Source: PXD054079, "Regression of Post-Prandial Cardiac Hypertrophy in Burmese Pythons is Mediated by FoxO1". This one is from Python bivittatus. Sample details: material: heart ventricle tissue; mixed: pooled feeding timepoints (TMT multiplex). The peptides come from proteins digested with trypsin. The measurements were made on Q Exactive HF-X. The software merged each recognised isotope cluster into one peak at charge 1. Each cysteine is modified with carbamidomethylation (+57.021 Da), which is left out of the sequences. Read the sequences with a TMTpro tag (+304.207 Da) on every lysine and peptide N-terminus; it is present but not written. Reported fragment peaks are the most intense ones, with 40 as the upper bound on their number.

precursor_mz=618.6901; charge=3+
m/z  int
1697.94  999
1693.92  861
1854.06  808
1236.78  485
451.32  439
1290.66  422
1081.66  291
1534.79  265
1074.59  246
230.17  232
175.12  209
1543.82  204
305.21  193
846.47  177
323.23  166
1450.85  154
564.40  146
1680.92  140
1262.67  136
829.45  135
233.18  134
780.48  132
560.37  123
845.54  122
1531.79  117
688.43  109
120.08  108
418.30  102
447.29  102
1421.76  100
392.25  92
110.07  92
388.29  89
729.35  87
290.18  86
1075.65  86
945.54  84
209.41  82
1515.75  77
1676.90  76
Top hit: RQQEVESELK, 0.99
Formula: C67[13C]14H138N18[15N]4O26 | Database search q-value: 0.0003 | Source protein: U1 small nuclear ribonucleoprotein 70 kDa (SNRNP70, A0A9F2QXF7) | Protein's organism: Python bivittatus
Peak identities:
* 451.32 = y1
* 564.40 = y2
* 780.48 = y4
* 846.47 = b4
* 945.54 = b5
* 1074.59 = b6
* 1290.66 = b8
* 829.45 = b4-NH3
* 1262.67 = a8
* 1854.06 = parent
* 305.21 = whole tag